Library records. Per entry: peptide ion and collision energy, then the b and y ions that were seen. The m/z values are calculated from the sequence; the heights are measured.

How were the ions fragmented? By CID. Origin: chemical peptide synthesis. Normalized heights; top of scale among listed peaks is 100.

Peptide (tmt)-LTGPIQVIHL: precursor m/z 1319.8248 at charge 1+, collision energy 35
444.302 3 b_2+
501.323 3 b_3+
598.376 2 b_4+
711.460 13 b_5+
819.509 3 y_7+
839.519 48 b_6+
876.530 9 y_8+
938.587 77 b_7+
977.578 11 y_9+
1051.671 100 b_8+
1188.730 62 b_9+

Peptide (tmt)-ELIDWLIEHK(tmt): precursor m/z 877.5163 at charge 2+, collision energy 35
359.213 16 b_1+
376.276 19 y_1+
472.297 20 b_2+
513.335 36 y_2+
585.381 18 b_3+
641.871 2 y_8++
642.377 22 y_3+
689.882 1 b_9++
700.408 100 b_4+
755.461 25 y_4+
886.487 15 b_5+
999.571 30 b_6+
1054.625 70 y_6+
1112.655 22 b_7+
1169.652 24 y_7+
1241.698 27 b_8+
1282.736 11 y_8+
1378.757 8 b_9+
1395.820 10 y_9+

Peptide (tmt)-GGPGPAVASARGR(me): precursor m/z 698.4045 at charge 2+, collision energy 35
246.156 3 y_2+
287.192 4 b_1+
316.185 2 y_6++
344.213 8 b_2+
402.257 1 y_3+
441.266 3 b_3+
449.764 2 y_9++
473.294 4 y_4+
478.275 2 y_10++
498.287 7 b_4+
526.802 8 y_11++
555.312 7 y_12++
560.326 4 y_5+
575.830 6 b_11++
595.340 5 b_5+
604.341 14 b_12++
631.363 10 y_6+
666.377 100 b_6+
730.432 3 y_7+
765.446 7 b_7+
836.483 5 b_8+
898.522 3 y_9+
923.515 4 b_9+
955.543 1 y_10+
994.552 4 b_10+
1052.596 4 y_11+
1109.617 2 y_12+
1150.653 4 b_11+
1207.674 4 b_12+

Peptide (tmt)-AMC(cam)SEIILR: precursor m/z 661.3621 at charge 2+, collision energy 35
288.203 5 y_2+
301.207 22 b_1+
401.287 5 y_3+
432.248 15 b_2+
514.371 72 y_4+
592.278 13 b_3+
643.414 8 y_5+
679.310 8 b_4+
730.446 12 y_6+
808.353 100 b_5+
890.476 27 y_7+
921.437 76 b_6+
1021.517 40 y_8+
1034.521 55 b_7+
1147.605 38 b_8+

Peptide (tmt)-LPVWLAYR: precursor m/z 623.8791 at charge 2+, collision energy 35
343.254 41 b_1+
409.219 2 y_3+
522.303 2 y_4+
539.375 6 b_3+
708.383 4 y_5+
725.455 11 b_4+
807.451 1 y_6+
838.539 9 b_5+
904.504 100 y_7+
909.576 15 b_6+
1072.639 6 b_7+

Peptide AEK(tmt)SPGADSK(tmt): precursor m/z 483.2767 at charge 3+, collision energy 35
201.087 3 b_2+
279.676 3 b_3++
289.671 1 y_3++
323.192 4 b_4++
353.700 2 y_5++
371.718 9 b_5++
376.276 17 y_1+
400.229 10 b_6++
402.227 100 y_6++
435.748 40 b_7++
445.743 18 y_7++
463.308 35 y_2+
493.261 12 b_8++
536.777 8 b_9++
558.345 10 b_3+
578.335 36 y_3+
624.372 9 y_8++
645.377 44 b_4+
649.372 7 y_4+
706.393 9 y_5+
803.446 9 y_6+

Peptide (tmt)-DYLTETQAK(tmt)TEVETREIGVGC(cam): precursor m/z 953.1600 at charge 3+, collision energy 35
345.197 18 b_1+
392.160 2 y_4+
505.244 3 y_5+
508.260 31 b_2+
621.345 36 b_3+
624.798 1 y_11++
634.286 1 y_6+
722.392 19 b_4+
754.922 61 b_9++
790.388 24 y_7+
805.445 25 b_10++
851.435 40 b_5+
853.951 17 y_13++
869.967 35 b_11++
889.469 19 y_14++
891.435 82 y_8+
919.501 26 b_12++
952.482 7 b_6+
953.499 14 y_15++
984.022 71 b_13++
1004.023 40 y_16++
1020.478 23 y_9+
1034.546 10 b_14++
1068.544 22 y_17++
1080.541 19 b_7+
1112.597 4 b_15++
1119.546 100 y_10+
1151.578 15 b_8+
1175.610 19 y_19++
1177.118 11 b_16++
1233.660 18 b_17++
1248.589 29 y_11+
1257.141 30 y_20++
1262.171 15 b_18++
1311.705 15 b_19++
1340.216 12 b_20++
1349.637 39 y_12+
1508.836 2 b_9+
1706.894 5 y_13+
1738.926 1 b_11+
1777.932 4 y_14+

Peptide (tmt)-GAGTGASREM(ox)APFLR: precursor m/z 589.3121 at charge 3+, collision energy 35
532.324 33 y_4+
573.319 67 b_5+
617.806 33 b_11++
740.372 100 y_14++
796.409 100 b_14++

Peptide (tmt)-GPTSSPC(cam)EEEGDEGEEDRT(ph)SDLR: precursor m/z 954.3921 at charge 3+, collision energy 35
288.203 41 y_2+
403.230 4 y_3+
414.192 10 y_6++
471.706 5 y_7++
485.292 3 b_3+
490.262 9 y_4+
536.227 1 y_8++
572.324 7 b_4+
600.748 1 y_9++
629.259 9 y_10++
659.356 11 b_5+
671.276 3 y_5+
693.780 8 y_11++
751.294 5 y_12++
779.805 13 y_13++
827.377 7 y_6+
844.326 6 y_14++
908.847 8 y_15++
916.440 45 b_7+
942.404 13 y_7+
1045.482 9 b_8+
1053.384 5 y_17++
1071.447 2 y_8+
1095.950 11 b_18++
1101.910 2 y_18++
1145.426 1 y_19++
1174.525 13 b_9+
1186.457 1 b_19++
1200.489 1 y_9+
1229.973 13 b_20++
1239.466 31 y_21++
1257.511 2 y_10+
1287.487 100 b_21++
1287.992 21 y_22++
1303.567 26 b_10+
1344.029 12 b_22++
1360.589 6 b_11+
1475.616 26 b_12+
1604.658 11 b_13+
1661.680 1 b_14+
1790.722 2 b_15+
1919.765 2 b_16+

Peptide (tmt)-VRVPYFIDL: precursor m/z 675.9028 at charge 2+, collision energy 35
247.129 1 y_2+
422.766 2 b_5++
485.340 2 b_2+
496.300 15 b_6++
552.842 19 b_7++
584.408 2 b_3+
610.355 100 b_8++
767.397 1 y_6+
844.524 2 b_5+
991.593 7 b_6+
1104.677 3 b_7+